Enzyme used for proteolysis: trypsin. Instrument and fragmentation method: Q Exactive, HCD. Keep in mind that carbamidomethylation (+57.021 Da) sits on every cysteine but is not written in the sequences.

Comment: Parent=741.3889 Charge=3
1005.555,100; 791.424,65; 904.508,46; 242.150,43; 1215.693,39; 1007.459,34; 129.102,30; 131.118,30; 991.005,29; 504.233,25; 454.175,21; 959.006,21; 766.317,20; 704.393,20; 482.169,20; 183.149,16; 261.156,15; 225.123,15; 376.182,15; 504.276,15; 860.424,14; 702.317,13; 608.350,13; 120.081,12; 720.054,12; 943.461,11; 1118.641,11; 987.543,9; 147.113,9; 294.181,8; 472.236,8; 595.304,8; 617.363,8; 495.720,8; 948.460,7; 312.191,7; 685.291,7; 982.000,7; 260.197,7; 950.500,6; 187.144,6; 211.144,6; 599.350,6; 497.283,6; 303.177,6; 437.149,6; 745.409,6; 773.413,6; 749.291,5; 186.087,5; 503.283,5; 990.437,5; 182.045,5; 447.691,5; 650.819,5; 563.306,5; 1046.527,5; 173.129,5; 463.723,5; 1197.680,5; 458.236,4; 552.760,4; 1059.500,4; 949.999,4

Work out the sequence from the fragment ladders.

The precursor sits at m/z 741.3889 with charge 3+, so the neutral mass is 2221.145 Da.

y fragments, read from the C-terminus, starting with one water and one proton (19.018):
y1 147.113: +128.095 = K
y? 261.156: +114.043 = possibly N, or G + G
y? 376.182: +115.026 = D
y? 504.276: +128.094 = K
y? 617.363: +113.087 = L/I
y? 704.393: +87.030 = S
y? 791.424: +87.031 = S
y? 904.508: +113.084 = L/I
y? 1005.555: +101.047 = T
y? 1118.641: +113.086 = L/I
y? 1215.693: +97.052 = P
Step from the last y ion to MH+: 1006.46 = a gap that this step does not resolve

b ions read from the N-terminal end; the starting point is a proton (1.007):
b2 242.150: +241.143 = a gap that could be L/I + Q
b? 860.424: +618.274 = a gap that this step does not resolve
b? 1007.459: +147.035 = M(+15.99)

These singly charged ions give only part of the sequence: [241.143 Da][618.274 Da]M[+15.9949]PLTLSSLKD[114.043 Da]K. Mass does not tell L from I, so L stands for either.

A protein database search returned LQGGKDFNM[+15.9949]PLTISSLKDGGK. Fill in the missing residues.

241.143 Da is LQ, whose residues add up to 241.143.
618.274 Da is GGKDFN, whose residues add up to 618.276.
114.043 Da is GG, whose residues add up to 114.043.
Total: 2221.141 Da calculated, 2221.145 Da from the precursor.

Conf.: near certain, 99%
Ions assigned:
- y10+, 1005.555
- y8+, 791.424
- y9+, 904.508
- b2+, 242.150
- y12+, 1215.693
- b9+, 1007.459
- y1-H2O+, 129.102
- y19++, 991.005
- b9++, 504.233
- y19-CH4SO++, 959.006
- y7+, 704.393
- int(PL-CO), 183.149
- y3+, 261.156
- b2-NH3+, 225.123
- y4+, 376.182
- y5+, 504.276
- b8+, 860.424
- y12++, 608.350
- Imm-F, 120.081
- parent-CH4SO+++, 720.054
- b9-CH4SO+, 943.461
- y11+, 1118.641
- y10-H2O+, 987.543
- y1+, 147.113
- int(PLT-H2O), 294.181
- y6+, 617.363
- b9-NH3++, 495.720
- int(PLT), 312.191
- y19-H2O++, 982.000
- int(PL), 211.144
- y6-H2O+, 599.350
- y8-H2O+, 773.413
- int(QG), 186.087
- y10++, 503.283
- b9-NH3+, 990.437
- b12-H2O++, 650.819
- y20-NH3++, 1046.527
- y12-H2O+, 1197.680
- b10++, 552.760